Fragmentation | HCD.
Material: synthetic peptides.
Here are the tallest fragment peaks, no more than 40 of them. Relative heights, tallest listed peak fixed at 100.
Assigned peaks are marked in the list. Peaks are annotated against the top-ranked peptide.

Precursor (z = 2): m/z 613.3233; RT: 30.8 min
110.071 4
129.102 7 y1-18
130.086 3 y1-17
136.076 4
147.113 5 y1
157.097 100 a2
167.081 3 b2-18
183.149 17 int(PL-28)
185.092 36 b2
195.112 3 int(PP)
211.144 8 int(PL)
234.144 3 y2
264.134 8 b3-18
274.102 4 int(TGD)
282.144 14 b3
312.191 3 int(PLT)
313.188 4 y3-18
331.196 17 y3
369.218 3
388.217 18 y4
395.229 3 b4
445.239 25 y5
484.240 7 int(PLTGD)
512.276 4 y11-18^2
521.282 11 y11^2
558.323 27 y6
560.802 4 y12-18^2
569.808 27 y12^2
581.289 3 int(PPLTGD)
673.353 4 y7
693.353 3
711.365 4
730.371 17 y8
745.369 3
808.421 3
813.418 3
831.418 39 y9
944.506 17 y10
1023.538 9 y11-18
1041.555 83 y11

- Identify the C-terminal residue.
  K, lysine.

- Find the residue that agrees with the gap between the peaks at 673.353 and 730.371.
  The difference is 57.018, which corresponds to glycine (G), residue mass 57.021.

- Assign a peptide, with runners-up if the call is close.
  SPPLTGDLGGPSK (near certain)

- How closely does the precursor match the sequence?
  Calculated m/z 613.3248 implies an error of -2.4 ppm.

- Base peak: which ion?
  At m/z 157.097 the ion is a2, which denotes the first 2 residues (SP), charge 1+, minus CO.

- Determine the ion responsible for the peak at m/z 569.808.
  m/z 569.808 is identified as y12^2, representing the last 12 residues (PPLTGDLGGPSK), charge 2+.

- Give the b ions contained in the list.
  b2, b3 and b4.